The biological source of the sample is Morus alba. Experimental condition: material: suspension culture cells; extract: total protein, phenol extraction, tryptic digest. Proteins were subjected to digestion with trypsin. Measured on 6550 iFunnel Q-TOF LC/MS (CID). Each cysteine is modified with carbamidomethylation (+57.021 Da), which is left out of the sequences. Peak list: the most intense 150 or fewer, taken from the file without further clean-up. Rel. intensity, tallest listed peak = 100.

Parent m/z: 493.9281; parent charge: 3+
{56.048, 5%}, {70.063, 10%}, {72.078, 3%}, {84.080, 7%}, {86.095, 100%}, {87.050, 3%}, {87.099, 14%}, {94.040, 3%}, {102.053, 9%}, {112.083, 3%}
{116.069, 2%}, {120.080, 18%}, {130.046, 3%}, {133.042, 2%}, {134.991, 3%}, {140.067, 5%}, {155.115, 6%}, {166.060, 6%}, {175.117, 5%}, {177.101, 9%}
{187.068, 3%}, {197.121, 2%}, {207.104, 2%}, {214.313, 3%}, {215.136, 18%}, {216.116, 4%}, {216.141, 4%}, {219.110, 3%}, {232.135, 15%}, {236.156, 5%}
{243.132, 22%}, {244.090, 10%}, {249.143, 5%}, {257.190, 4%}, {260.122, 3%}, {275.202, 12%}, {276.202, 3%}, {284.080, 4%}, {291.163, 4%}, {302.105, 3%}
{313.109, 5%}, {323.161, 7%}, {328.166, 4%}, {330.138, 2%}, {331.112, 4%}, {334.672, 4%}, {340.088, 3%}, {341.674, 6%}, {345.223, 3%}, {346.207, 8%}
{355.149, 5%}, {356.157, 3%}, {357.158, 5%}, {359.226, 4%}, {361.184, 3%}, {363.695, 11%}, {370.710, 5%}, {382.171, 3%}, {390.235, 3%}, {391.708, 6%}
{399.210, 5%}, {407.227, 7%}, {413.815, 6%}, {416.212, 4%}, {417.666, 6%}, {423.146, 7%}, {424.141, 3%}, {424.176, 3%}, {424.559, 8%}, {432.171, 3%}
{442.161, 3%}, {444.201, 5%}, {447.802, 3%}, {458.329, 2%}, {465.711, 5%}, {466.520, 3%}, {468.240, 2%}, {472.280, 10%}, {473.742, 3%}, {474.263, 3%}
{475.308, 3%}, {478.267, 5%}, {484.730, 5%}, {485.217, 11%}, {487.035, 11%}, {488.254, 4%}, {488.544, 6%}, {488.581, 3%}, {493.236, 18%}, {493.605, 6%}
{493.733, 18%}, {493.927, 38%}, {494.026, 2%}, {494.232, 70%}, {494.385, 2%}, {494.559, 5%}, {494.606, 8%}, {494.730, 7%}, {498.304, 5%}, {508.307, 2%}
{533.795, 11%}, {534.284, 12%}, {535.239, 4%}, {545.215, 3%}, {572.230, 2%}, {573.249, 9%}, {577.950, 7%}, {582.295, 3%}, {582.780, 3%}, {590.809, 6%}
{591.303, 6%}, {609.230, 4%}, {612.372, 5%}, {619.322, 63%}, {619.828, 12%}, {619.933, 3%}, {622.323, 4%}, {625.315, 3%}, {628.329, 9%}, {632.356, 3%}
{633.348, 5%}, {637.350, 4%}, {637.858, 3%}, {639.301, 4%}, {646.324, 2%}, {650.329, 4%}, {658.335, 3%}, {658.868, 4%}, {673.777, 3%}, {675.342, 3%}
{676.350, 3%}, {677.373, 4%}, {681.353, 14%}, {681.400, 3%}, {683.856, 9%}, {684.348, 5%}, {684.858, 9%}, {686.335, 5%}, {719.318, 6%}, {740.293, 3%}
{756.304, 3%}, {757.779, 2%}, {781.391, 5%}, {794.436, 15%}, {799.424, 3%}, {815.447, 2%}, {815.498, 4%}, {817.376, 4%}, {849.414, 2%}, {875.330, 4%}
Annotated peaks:
275.20 y2+ +KK
390.24 y3+ +D
534.28 y5+ +GS
681.35 y6+ +F
794.44 y7+ +L
590.81 y11++
619.32 y12++ +G
683.86 y13++ +E
243.13 b2+ +LE
573.25 b6+
686.34 b7+ +L
799.42 b8+ +L
582.30 y11-NH3++
675.34 y13-NH3++
781.39 b8-H2O+
658.34 b13-H2O++
215.14 a2+
488.25 precursor-NH3+++
493.93 precursor+++
244.09 internal GDA
84.08 imm. K-NH3
86.10 imm. L/I
102.05 imm. E
120.08 imm. F
87.10 imm. L/I M+1
216.14 a2+ M+1
619.83 y12++ M+1
Potential peptides: {"LEGDASLLFGSDKK": "99%"}
Modified residues: none; Molecular formula: C65H106N16O23; Error: +0.5 ppm; Share of listed intensity explained: 39%; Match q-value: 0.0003; Protein match: Polygalacturonase inhibitor (L484_028061, W9SWB8); Position in protein: 227-240; Order not shown by the fragments: D4-S6, G10-S11